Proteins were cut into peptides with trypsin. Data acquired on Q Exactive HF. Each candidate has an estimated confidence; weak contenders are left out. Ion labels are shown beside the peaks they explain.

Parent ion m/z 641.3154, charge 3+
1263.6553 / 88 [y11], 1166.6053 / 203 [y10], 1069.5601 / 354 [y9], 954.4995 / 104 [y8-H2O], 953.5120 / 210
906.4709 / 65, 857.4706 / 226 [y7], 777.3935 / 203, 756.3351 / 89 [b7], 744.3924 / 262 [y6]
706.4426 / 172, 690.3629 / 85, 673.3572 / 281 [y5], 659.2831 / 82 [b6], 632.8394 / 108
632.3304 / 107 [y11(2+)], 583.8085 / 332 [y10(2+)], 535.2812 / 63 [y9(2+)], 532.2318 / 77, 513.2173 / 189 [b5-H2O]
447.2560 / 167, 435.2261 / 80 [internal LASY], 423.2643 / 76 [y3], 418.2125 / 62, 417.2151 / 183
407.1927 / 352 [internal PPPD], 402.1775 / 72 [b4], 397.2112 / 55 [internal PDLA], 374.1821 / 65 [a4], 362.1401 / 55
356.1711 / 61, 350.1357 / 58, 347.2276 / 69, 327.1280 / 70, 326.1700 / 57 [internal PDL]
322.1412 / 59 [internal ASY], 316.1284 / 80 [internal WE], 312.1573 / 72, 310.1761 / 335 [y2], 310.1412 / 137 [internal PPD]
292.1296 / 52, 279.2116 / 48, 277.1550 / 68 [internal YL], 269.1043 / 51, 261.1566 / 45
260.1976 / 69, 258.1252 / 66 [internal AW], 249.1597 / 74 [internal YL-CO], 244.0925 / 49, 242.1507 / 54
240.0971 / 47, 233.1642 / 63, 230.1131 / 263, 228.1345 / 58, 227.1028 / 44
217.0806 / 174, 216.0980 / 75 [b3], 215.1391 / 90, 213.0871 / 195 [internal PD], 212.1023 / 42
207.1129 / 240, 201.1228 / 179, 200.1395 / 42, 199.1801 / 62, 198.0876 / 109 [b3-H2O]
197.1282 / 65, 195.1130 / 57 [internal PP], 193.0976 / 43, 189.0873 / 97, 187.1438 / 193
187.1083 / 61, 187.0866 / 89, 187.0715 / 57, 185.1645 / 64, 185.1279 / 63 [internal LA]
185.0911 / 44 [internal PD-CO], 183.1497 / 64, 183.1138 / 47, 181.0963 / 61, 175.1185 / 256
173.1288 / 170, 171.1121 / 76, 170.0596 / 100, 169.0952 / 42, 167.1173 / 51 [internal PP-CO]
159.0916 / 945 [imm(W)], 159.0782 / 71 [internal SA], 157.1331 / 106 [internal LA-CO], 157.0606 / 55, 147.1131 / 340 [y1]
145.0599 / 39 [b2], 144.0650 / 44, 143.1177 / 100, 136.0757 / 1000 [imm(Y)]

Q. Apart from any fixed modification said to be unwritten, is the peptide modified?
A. No, none to report.

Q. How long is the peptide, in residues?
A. Its length is 17 residues.

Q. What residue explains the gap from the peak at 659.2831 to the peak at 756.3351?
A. The gap equals 97.0520 and corresponds to proline (P), which has a residue mass of 97.0528.

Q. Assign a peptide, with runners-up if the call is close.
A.
1. GSAWEQPPPDLASYLYK	99%

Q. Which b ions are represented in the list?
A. b2, b3, b4, b6 and b7.

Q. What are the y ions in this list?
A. y1, y2, y3, y5, y6, y7, y9, y10 and y11.

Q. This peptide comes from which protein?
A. ATP-dependent Clp protease proteolytic subunit (LOC100780029, I1MV74), residues 95 to 111; the same sequence is also encoded elsewhere (other genes: 1).